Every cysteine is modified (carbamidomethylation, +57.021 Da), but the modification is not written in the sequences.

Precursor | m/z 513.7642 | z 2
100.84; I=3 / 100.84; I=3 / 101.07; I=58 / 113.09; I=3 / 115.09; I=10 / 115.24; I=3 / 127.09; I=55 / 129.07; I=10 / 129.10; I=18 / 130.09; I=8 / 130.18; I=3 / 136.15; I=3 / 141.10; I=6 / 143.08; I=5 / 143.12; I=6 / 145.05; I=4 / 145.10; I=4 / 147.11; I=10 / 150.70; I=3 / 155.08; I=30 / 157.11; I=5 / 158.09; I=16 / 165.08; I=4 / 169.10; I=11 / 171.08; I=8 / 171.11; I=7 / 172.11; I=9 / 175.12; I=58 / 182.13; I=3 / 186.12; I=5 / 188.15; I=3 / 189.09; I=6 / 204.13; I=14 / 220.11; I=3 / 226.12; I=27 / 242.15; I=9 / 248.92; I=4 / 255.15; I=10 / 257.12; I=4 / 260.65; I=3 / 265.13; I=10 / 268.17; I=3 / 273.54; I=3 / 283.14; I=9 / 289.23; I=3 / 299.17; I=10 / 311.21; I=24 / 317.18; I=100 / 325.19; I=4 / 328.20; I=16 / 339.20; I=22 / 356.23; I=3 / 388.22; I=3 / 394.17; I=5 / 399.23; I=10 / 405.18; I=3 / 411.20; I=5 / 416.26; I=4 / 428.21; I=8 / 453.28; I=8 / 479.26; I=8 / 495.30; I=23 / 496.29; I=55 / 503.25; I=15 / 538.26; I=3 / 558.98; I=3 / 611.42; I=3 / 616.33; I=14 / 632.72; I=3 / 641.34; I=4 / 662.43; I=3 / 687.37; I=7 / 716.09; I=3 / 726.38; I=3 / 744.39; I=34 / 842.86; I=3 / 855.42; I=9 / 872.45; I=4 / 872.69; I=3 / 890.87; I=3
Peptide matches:
#1 GPQGALGEP[Oxidation]GK (probable, 90%)
Precursor mass error: -0.3 ppm; Explained intensity: 50%; Cleavages seen: 8 of 10; Precursor neutral mass: 1025.514 Da; Order taken from the database: G1-P2, G7-E8
Fragment matches: {"y3": 317.18, "imm(Q)": 101.07, "a2": 127.09, "y8": 744.39, "b2": 155.08, "y1-H2O": 129.10, "y5": 503.25, "y2": 204.13, "y6": 616.33, "y1": 147.11, "a3": 255.15, "y3-H2O": 299.17, "b3-H2O": 265.13, "int. GAL": 242.15, "y9-NH3": 855.42, "b3": 283.14, "y4-H2O": 428.21, "y1-NH3": 130.09, "y7": 687.37, "y2-H2O": 186.12, "b5": 411.20, "b5-NH3": 394.17, "y9": 872.45, "int. QGA": 257.12, "y8-H2O": 726.38}

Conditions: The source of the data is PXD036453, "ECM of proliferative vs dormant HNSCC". The study covers Homo sapiens and Mus musculus. The sample: strain: HEp3; material: tumor xenograft; health: head and neck squamous cell carcinoma; tumor state: proliferative; extract: decellularized ECM-enriched insoluble fraction. Digestion enzyme: trypsin. MS/MS acquired on LTQ Orbitrap Velos.